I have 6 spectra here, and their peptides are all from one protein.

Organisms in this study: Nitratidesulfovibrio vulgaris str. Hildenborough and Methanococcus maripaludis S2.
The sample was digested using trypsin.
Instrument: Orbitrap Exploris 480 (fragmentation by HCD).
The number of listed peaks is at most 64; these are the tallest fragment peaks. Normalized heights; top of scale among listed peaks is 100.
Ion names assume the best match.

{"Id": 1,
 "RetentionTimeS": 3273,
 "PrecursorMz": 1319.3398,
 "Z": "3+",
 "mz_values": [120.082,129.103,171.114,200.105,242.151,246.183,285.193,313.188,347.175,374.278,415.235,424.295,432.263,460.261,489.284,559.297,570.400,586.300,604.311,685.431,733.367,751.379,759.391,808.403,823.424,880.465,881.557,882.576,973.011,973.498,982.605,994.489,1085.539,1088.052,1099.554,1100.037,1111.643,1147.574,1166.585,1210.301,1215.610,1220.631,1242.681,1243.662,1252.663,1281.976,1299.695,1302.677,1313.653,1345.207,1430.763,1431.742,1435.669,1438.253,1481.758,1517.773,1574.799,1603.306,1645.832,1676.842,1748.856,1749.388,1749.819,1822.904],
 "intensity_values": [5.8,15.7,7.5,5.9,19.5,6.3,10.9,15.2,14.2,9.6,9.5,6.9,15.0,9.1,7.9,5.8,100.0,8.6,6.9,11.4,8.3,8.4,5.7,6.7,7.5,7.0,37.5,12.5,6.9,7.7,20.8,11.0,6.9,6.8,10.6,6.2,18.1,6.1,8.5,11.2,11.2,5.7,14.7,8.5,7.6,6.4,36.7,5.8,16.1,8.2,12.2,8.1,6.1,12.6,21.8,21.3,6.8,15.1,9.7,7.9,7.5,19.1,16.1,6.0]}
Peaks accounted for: 120.082: Imm-F, 129.103: y1-H2O, 171.114: b2, 200.105: internal-GAA, 242.151: b3, 246.183: y2, 285.193: a4, 313.188: b4, 347.175: internal-GAAF, 374.278: y3, 424.295: internal-PVKV, 432.263: a5, 460.261: b5, 570.400: y5, 586.300: b7-H2O, 604.311: b7, 685.431: y6, 733.367: b8-H2O, 751.379: b8, 759.391: y14 2+, 808.403: b9, 823.424: y15 2+, 881.557: y8, 973.011: y17 2+, 982.605: y9, 994.489: b10, 1088.052: y19 2+, 1111.643: y10, 1147.574: b22-NH3 2+, 1242.681: y11, 1299.695: y12, 1313.653: parent-NH3 3+, 1345.207: y24 2+, 1430.763: y13, 1435.669: b15-H2O, 1438.253: y26 2+, 1481.758: y27 2+, 1517.773: y14, 1574.799: y28 2+, 1603.306: y29 2+, 1645.832: y15, 1676.842: y30 2+, 1748.856: y32 2+
Call: IGAAFGSFGWSGESVKSITEWLQSMGMETPVDPVKVK
P(correct): 99%
Next best: none in contention

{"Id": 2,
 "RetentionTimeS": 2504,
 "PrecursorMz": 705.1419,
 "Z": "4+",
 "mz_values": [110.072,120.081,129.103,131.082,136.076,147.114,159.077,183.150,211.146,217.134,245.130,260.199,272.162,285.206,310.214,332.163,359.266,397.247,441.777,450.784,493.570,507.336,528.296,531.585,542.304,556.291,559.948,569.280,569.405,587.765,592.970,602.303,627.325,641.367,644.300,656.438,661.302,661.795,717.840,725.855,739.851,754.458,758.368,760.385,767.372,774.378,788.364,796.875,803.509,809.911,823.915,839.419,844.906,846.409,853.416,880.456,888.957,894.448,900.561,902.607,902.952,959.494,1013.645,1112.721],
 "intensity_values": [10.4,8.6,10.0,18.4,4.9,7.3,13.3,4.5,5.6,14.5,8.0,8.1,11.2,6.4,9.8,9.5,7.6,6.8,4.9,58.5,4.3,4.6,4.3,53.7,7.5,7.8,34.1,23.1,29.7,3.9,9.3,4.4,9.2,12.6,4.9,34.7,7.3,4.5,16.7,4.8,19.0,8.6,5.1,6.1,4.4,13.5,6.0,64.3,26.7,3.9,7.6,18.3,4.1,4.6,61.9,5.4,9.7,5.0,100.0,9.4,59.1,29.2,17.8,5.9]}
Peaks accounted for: 110.072: Imm-H, 120.081: Imm-F, 129.103: y1-H2O, 131.082: a2, 136.076: Imm-Y, 147.114: y1, 159.077: b2, 183.150: internal-LP-CO, 211.146: internal-LP, 217.134: internal-PF-CO, 245.130: internal-PF, 260.199: y2, 272.162: b3, 285.206: y5 2+, 310.214: internal-VLP, 332.163: internal-PFS, 359.266: y3, 397.247: internal-SPIV, 441.777: y8-H2O 2+, 450.784: y8 2+, 493.570: b12 3+, 528.296: a5, 531.585: b13 3+, 542.304: internal-PFSPI, 556.291: b5, 569.280: b14 3+, 569.405: y5, 602.303: b15 3+, 627.325: b6, 641.367: internal-PFSPIV, 656.438: y6, 739.851: b12 2+, 758.368: b7, 788.364: b13-NH3 2+, 796.875: b13 2+, 803.509: y7, 844.906: b14-NH3 2+, 853.416: b14 2+, 900.561: y8, 902.952: b15 2+, 959.494: b16 2+, 1013.645: y9, 1112.721: y10
Call: SALFHAMKEYYHNIVLPFSPIVLK
P(correct): 99%
Next best: none in contention

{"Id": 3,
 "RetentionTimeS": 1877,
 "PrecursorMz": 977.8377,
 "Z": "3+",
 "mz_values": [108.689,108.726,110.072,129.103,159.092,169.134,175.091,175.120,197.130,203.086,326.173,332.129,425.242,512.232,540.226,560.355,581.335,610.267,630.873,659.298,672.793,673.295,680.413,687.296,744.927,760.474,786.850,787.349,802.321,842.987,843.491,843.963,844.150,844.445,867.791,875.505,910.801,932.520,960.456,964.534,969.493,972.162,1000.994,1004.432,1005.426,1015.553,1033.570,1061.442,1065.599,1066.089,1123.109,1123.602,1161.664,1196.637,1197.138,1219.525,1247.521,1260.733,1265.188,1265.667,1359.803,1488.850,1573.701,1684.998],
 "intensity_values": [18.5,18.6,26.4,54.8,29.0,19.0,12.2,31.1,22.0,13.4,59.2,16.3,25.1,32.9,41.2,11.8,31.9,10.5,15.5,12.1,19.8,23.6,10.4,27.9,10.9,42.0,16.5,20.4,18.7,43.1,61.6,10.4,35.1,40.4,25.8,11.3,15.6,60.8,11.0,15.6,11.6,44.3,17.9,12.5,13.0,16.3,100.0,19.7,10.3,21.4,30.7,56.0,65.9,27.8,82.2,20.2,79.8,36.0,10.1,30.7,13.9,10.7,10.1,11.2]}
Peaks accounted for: 110.072: Imm-H, 159.092: Imm-W, 169.134: internal-PV-CO, 175.091: a2, 175.120: y1, 197.130: internal-PV, 203.086: b2, 326.173: internal-PVE, 332.129: b3, 425.242: internal-PVEV, 512.232: a5, 540.226: b5, 560.355: y5, 581.335: y11 2+, 630.873: y12 2+, 659.298: a6, 672.793: b12 2+, 673.295: b12 2+ iso1, 680.413: y13 2+, 687.296: b6, 744.927: y14 2+, 760.474: y7, 786.850: b14 2+, 787.349: b14 2+ iso1, 802.321: b7, 842.987: y16 2+, 843.491: y16 2+ iso1, 875.505: y8, 932.520: y9, 964.534: y18 2+, 972.162: parent-NH3 3+, 1004.432: b9, 1015.553: y10-H2O, 1033.570: y10, 1061.442: b10, 1065.599: y20 2+, 1123.109: y21 2+, 1123.602: y21 2+ iso1, 1161.664: y11, 1196.637: y22 2+, 1219.525: a11, 1247.521: b11, 1260.733: y12, 1359.803: y13, 1488.850: y14
Call: AMEAHFDTTGWPVEVVKTGDSISIGKR
P(correct): 99%
Next best: none in contention

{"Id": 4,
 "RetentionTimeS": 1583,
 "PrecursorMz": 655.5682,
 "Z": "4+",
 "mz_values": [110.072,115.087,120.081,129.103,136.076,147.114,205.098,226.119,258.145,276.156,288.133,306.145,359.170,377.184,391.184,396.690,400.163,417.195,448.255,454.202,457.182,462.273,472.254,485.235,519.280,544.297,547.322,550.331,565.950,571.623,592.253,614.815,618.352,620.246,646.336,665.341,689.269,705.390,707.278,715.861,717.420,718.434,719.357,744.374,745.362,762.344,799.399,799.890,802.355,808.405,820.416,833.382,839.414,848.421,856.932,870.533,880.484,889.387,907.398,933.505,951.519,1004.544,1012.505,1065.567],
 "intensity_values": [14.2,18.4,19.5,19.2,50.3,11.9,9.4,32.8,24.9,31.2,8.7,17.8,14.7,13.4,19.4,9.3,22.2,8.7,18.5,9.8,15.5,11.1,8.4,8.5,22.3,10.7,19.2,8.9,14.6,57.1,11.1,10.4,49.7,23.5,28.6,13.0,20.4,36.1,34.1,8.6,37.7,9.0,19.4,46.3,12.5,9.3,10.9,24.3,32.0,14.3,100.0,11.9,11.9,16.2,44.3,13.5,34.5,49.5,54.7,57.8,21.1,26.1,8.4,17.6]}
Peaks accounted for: 110.072: Imm-H, 120.081: Imm-F, 129.103: y1-H2O, 136.076: Imm-Y, 147.114: y1, 226.119: internal-PQ, 258.145: y2-H2O, 276.156: y2, 391.184: y3, 400.163: b3, 454.202: b8 2+, 457.182: b4, 485.235: internal-PQGTT, 519.280: y4, 571.623: y15 3+, 592.253: a5, 614.815: y10 2+, 618.352: y5, 620.246: b5, 665.341: y11 2+, 689.269: b6-H2O, 707.278: b6, 715.861: y12 2+, 717.420: y6, 744.374: y13 2+, 799.399: y14-H2O 2+, 799.890: y14-NH3 2+, 802.355: b7-H2O, 808.405: y14 2+, 848.421: y15-NH3 2+, 856.932: y15 2+, 880.484: y7, 889.387: b8-H2O, 907.398: b8, 933.505: y8-H2O, 951.519: y8, 1065.567: y9
Call: DFHGYSLSPQGTTYNAYVVKDEK
P(correct): 99%
Next best: none in contention

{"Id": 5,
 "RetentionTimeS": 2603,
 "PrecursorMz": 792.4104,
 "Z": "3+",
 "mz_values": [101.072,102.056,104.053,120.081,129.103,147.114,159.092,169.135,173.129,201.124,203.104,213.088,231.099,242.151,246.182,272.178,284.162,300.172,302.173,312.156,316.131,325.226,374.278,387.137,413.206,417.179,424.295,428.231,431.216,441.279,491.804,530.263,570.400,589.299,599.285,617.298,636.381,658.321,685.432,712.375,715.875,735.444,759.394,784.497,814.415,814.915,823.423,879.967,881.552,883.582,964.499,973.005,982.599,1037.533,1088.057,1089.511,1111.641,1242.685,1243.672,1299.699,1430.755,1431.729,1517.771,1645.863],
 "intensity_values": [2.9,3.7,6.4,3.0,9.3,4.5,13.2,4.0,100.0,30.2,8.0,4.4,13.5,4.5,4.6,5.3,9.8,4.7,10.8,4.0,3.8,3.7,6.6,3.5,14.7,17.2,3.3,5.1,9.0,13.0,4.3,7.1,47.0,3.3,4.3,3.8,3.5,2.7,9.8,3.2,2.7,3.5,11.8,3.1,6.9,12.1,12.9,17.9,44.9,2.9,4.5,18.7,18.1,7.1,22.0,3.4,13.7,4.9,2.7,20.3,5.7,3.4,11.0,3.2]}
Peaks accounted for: 101.072: Imm-Q, 102.056: Imm-E, 104.053: Imm-M, 129.103: y1-H2O, 147.114: y1, 159.092: Imm-W, 173.129: a2, 201.124: b2, 203.104: internal-TE-CO, 213.088: internal-DP, 231.099: internal-TE, 242.151: internal-LQ, 246.182: y2, 272.178: internal-WL-CO, 284.162: b3-H2O, 300.172: internal-WL, 302.173: b3, 312.156: internal-PVD, 316.131: internal-EW, 325.226: internal-PVK, 374.278: y3, 413.206: b4-H2O, 417.179: internal-TEW, 424.295: internal-PVKV, 428.231: internal-WLQ, 431.216: b4, 441.279: y8 2+, 491.804: y9 2+, 530.263: internal-ITEW, 570.400: y5, 589.299: a5, 599.285: b5-H2O, 617.298: b5, 685.432: y6, 712.375: b6-H2O, 715.875: y13 2+, 759.394: y14 2+, 784.497: y7, 814.415: y15-H2O 2+, 814.915: y15-NH3 2+, 823.423: y15 2+, 879.967: y16 2+, 881.552: y8, 964.499: y17-NH3 2+, 973.005: y17 2+, 982.599: y9, 1037.533: y18 2+, 1088.057: y19 2+, 1111.641: y10, 1242.685: y11, 1299.699: y12, 1430.755: y13, 1517.771: y14
Call: SITEWLQSMGMETPVDPVKVK
P(correct): 99%
Next best: none in contention

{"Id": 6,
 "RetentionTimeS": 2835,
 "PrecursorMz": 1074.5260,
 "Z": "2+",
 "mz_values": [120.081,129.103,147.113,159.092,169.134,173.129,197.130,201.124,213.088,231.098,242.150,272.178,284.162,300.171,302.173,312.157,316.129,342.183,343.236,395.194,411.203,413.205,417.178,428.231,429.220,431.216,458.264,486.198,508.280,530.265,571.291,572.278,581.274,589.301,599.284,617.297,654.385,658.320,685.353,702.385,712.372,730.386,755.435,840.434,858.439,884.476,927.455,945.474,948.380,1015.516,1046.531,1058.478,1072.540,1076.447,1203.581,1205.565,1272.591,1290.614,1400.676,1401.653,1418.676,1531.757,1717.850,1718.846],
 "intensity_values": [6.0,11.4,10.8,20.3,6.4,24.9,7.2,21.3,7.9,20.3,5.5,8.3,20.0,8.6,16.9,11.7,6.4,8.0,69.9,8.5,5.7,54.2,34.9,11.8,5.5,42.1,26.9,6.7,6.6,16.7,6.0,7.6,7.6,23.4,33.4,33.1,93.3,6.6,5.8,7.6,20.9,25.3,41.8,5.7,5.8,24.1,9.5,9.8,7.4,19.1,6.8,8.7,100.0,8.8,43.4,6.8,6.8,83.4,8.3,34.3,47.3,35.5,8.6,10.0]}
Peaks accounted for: 129.103: y1-H2O, 147.113: y1, 159.092: Imm-W, 169.134: internal-PV-CO, 173.129: a2, 197.130: internal-PV, 201.124: b2, 213.088: internal-DP, 231.098: internal-TE, 242.150: internal-LQ, 272.178: internal-WL-CO, 284.162: b3-H2O, 300.171: internal-WL, 302.173: b3, 312.157: internal-PVD, 316.129: internal-EW, 343.236: y3, 413.205: b4-H2O, 417.178: internal-TEW, 428.231: internal-WLQ, 431.216: b4, 458.264: y4, 508.280: internal-PVDPV, 530.265: internal-ITEW, 589.301: a5, 599.284: b5-H2O, 617.297: b5, 654.385: y6, 702.385: a6, 712.372: b6-H2O, 730.386: b6, 755.435: y7, 840.434: b7-H2O, 858.439: b7, 884.476: y8, 927.455: b8-H2O, 945.474: b8, 1015.516: y9, 1072.540: y10, 1203.581: y11, 1290.614: y12, 1401.653: y13-NH3, 1418.676: y13, 1531.757: y14, 1717.850: y15, 1718.846: y15 iso1
Call: SITEWLQSMGMETPVDPVK
P(correct): 99%
Next best: none in contention

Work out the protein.
Rubredoxin-oxygen oxidoreductase (roO, Q726B7, Nitratidesulfovibrio vulgaris).

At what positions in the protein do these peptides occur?
DFHGYSLSPQGTTYNAYVVKDEK (22-44), AMEAHFDTTGWPVEVVKTGDSISIGKR (109-135), SALFHAMKEYYHNIVLPFSPIVLK (184-207), IGAAFGSFGWSGESVKSITEWLQSMGMETPVDPVKVK (338-374), SITEWLQSMGMETPVDPVK (354-372), SITEWLQSMGMETPVDPVKVK (354-374).

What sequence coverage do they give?
covered=111; length=402 residues; coverage=28%